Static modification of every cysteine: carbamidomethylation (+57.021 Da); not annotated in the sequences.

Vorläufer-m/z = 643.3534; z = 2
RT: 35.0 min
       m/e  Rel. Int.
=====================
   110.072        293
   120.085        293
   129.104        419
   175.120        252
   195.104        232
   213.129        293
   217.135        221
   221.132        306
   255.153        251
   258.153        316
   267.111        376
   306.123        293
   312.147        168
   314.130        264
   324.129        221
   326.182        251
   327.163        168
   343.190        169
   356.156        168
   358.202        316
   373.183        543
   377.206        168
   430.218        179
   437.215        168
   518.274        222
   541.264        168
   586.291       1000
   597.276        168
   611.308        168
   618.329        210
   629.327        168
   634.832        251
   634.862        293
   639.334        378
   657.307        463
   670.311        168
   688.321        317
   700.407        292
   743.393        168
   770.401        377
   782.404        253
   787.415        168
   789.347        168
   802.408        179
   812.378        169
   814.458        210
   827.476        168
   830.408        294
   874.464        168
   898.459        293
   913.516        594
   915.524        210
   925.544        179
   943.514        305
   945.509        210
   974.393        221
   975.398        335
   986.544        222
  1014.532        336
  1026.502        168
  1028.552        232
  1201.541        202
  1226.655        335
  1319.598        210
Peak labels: 175.12: y1, 258.15: b2, 326.18: y3-17, 356.16: b3-17, 373.18: b3, 586.29: b5, 634.83: precursor-17(2+), 700.41: y6, 814.46: y7, 830.41: b7, 913.52: y8, 943.51: b8, 1014.53: b9, 1028.55: y9
Suggested sequence: RTDVNPFLAPR 0.99
Modifications: none
Chemical formula: C57H92N18O16
Calculated mass: 1284.6939 Da
Mass error: -1.3 ppm
Intensity explained: 30%
Backbone bonds with an ion: 8 of 10
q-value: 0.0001
From protein: Thyroid hormone receptor interactor 11 (Trip11, B2RY51)
Location: 1913-1923
Measured neutral mass: 1284.692 Da

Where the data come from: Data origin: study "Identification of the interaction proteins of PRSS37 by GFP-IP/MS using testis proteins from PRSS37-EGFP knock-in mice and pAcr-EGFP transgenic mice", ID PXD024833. Material from Mus musculus was analysed. Sample details: material: testis; genotype: PRSS37-EGFP knock-in heterozygous; extract: anti-GFP immunoprecipitation. Proteins were digested with trypsin. Spectra were acquired on TripleTOF 5600.